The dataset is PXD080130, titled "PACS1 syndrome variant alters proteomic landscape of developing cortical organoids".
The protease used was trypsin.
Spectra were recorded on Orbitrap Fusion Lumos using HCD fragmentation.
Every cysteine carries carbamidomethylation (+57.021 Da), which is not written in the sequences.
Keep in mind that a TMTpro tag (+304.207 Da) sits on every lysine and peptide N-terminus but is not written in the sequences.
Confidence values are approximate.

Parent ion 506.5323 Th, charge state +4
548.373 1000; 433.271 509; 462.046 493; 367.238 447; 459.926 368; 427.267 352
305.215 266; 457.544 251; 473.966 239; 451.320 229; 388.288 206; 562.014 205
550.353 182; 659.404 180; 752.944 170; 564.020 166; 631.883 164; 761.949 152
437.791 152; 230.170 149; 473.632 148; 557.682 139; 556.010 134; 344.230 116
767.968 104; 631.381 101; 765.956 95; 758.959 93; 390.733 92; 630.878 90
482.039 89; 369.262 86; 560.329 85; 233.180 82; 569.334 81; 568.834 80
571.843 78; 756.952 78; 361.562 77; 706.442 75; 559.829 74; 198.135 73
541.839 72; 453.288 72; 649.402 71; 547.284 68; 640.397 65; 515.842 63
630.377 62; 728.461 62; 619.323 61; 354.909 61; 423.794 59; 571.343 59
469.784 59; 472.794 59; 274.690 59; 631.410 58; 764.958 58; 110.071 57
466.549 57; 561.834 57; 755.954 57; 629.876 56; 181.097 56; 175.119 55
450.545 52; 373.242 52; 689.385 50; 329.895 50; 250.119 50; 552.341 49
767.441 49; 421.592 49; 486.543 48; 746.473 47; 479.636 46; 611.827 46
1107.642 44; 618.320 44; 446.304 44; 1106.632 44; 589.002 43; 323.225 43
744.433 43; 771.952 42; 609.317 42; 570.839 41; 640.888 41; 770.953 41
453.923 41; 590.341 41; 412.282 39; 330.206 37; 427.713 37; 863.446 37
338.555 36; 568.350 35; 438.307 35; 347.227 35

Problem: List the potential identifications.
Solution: KHRS[Phospho]PT[Phospho]PK (confident, 99%)

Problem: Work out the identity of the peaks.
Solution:
mz,ion
548.373,y2
305.215,tag ion
451.320,y1
550.353,b4-H3PO4²⁺
437.791,b2²⁺
344.230,b3³⁺
482.039,precursor-H3PO4⁴⁺
369.262,b1²⁺
515.842,b3²⁺
728.461,y4-H3PO4
274.690,y2²⁺
631.410,y3-H3PO4
110.071,H immonium
689.385,b6-H3PO4²⁺
590.341,b4-H2O²⁺

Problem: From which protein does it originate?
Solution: Serine/arginine repetitive matrix protein 2 (SRRM2, Q9UQ35), residues 228 to 235.

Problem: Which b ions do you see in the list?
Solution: b1, b2 and b3.

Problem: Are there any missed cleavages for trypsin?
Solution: The chain stayed uncut after K1 and R3, which makes 2.

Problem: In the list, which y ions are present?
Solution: y1 and y2.